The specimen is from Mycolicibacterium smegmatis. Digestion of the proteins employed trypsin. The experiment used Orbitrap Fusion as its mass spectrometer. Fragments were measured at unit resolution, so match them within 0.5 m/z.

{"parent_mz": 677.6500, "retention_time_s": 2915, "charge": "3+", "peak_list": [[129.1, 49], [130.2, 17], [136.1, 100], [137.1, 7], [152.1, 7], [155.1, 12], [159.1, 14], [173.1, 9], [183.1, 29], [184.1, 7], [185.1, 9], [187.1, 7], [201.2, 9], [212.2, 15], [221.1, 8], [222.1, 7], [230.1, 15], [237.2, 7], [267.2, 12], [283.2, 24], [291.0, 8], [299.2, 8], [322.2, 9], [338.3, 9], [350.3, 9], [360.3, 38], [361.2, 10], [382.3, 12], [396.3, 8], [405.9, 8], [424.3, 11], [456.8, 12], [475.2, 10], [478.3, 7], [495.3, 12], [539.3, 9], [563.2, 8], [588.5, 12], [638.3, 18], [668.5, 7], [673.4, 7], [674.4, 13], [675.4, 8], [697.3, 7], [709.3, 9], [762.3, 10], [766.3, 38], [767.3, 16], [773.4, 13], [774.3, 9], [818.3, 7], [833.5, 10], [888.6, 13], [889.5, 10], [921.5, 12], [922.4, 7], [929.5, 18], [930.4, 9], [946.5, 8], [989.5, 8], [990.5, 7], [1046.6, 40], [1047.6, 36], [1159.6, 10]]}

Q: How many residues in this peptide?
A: 17 residues.

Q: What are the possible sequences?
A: AESHNWLTYYGAYDGKR, 0.99

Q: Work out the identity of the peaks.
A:
mz,ion
152.1,y2^2
360.3,y3
475.2,y4
638.3,y5
709.3,y6
766.3,y7
929.5,y8
201.2,b2
539.3,b5
588.5,y10-H2O^2
183.1,b2-H2O
173.1,a2
136.1,Imm-Y
159.1,Imm-W
361.2,y3 13C
767.3,y7 13C
930.4,y8 13C